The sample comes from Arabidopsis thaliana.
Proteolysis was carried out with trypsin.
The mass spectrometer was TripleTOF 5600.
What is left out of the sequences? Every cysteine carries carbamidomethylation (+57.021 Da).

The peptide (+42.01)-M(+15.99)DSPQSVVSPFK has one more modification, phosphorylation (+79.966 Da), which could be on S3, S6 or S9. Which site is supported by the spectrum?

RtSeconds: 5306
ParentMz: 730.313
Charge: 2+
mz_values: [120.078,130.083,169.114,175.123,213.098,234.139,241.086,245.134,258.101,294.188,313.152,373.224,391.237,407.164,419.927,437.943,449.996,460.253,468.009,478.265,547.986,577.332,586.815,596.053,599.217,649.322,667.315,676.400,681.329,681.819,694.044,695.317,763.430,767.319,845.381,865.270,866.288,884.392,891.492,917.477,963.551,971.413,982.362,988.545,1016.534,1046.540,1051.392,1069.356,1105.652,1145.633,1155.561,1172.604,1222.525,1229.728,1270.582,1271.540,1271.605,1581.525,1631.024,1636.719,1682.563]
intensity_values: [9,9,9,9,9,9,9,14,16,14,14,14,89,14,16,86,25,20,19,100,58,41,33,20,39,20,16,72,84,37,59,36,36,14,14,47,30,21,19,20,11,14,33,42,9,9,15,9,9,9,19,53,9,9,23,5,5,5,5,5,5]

Site = S3; peptide = (+42.01)-M(+15.99)DS(+79.97)PQSVVSPFK. Ion(s) y7+ at 763.430, y8+ at 891.492 and y9+ at 988.545: match for S3, no match for S6. A modification at S3 accounts for y4+ at 478.265, y6+ at 676.400 and y9+ at 988.545, whereas one at S9 does not.

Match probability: 99%
What each peak is:
478.265 → y4+
391.237 → y3+
681.329 → prec-H3PO4++
676.400 → y6+
1172.604 → y11-H3PO4+
865.270 → b7-H2O+
988.545 → y9+
577.332 → y5+
599.217 → b5-H3PO4+
763.430 → y7+
982.362 → b8+
1270.582 → y11+
884.392 → b8-H3PO4+
460.253 → y4-H2O+
891.492 → y8+
1155.561 → y10+
1051.392 → b9-H2O+
313.152 → int. PQS
373.224 → y3-H2O+
971.413 → b9-H3PO4+
120.078 → imm F